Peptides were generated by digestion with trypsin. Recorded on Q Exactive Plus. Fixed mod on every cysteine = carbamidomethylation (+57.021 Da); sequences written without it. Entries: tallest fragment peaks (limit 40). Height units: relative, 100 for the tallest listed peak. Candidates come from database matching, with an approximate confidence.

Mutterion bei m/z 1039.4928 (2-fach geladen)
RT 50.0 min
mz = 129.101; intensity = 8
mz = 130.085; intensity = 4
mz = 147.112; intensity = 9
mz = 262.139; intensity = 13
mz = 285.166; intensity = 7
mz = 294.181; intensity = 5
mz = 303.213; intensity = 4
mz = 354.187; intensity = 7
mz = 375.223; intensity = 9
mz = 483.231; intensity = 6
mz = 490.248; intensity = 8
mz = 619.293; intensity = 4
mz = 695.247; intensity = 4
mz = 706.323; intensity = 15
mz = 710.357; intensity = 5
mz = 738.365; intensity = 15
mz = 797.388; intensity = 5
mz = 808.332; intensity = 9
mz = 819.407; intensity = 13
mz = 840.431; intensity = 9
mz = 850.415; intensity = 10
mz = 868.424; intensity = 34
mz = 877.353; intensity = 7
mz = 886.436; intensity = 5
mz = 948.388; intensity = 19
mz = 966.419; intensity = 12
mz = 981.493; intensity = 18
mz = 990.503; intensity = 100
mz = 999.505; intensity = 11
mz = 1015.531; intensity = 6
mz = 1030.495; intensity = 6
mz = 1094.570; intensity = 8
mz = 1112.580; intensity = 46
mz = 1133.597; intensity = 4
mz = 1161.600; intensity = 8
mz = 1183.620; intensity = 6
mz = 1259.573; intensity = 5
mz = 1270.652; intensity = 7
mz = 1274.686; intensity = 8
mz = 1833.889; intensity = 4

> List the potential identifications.
RQS[Phospho]ENISAPPVLSEDIDK
Probability: 99%

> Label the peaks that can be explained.
129.101 = y1-H2O, 130.085 = y1-NH3, 147.112 = y1, 262.139 = y2, 285.166 = b2, 294.181 = internal PPV, 354.187 = b3-H3PO4, 375.223 = y3, 483.231 = b4-H3PO4, 490.248 = y4, 619.293 = y5, 695.247 = b5, 706.323 = y6, 710.357 = b6-H3PO4, 797.388 = b7-H3PO4, 808.332 = b6, 819.407 = y7, 868.424 = b8-H3PO4, 877.353 = b7-H2O, 948.388 = b8-H2O, 990.503 = p-H3PO4 2+, 1015.531 = y9, 1030.495 = p-H2O 2+, 1094.570 = y10-H2O, 1112.580 = y10, 1161.600 = b11-H3PO4, 1183.620 = y11, 1259.573 = b11, 1270.652 = y12, 1274.686 = b12-H3PO4, 1833.889 = b17-H3PO4